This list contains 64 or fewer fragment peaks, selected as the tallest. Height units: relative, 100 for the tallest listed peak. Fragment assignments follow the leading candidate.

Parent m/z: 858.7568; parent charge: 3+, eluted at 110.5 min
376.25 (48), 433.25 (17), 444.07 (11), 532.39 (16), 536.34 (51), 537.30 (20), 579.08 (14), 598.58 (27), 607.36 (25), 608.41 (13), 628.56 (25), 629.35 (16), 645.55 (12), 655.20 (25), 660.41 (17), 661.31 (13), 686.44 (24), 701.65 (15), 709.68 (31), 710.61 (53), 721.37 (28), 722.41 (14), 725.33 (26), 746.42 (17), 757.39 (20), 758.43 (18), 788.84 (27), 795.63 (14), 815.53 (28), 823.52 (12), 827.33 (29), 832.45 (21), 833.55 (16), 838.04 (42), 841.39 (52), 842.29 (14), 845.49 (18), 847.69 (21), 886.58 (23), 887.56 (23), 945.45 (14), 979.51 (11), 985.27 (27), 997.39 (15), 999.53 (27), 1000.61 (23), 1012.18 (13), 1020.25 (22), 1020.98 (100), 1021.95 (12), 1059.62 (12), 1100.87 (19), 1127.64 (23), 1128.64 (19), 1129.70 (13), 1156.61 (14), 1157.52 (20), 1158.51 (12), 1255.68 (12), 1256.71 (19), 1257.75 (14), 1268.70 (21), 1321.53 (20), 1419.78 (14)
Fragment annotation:
  376.25 y(1)
  536.34 y(2)
  607.36 y(3)
  721.37 y(4)
  1156.61 y(7)
  660.41 y(8)^2+
  788.84 y(10)^2+
  686.44 b(5)
  757.39 b(6)
  886.58 b(7)
  999.53 b(8)
  1127.64 b(9)
  1255.68 b(10)
  628.56 b(10)^2+
  709.68 b(11)^2+
  1020.25 b(16)^2+
  832.45 y(5)-NH3
  979.51 y(6)-NH3
  537.30 y(2) iso1
  722.41 y(4) iso1
  1128.64 b(9) iso1
Interpretation: [TMT6plex]-VSQAAAELQQYC[Carbamidomethyl]M[Oxidation]QNAC[Carbamidomethyl]K[TMT6plex]
How sure: 0.99
Alternative assignments: nothing close
Modifications: a TMT 6/10/11-plex tag on the N-terminus, carbamidomethylation on C12, oxidation on M13, carbamidomethylation on C17 and a TMT 6/10/11-plex tag on K18 | Precursor error: +1.7 ppm | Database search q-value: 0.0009 | Source protein: Guanine nucleotide-binding protein G(I)/G(S)/G(O) subunit gamma-10 (GNG10, P50151) | Protein positions: 28-45 | Organism: Homo sapiens

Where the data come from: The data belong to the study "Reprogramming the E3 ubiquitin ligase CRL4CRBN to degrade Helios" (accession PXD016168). Species: Homo sapiens. Enzymatic digestion was performed using trypsin. Fragmentation was carried out by CID, with Orbitrap Fusion Lumos as the instrument. MS2 resolution: low (0.5 m/z tolerance).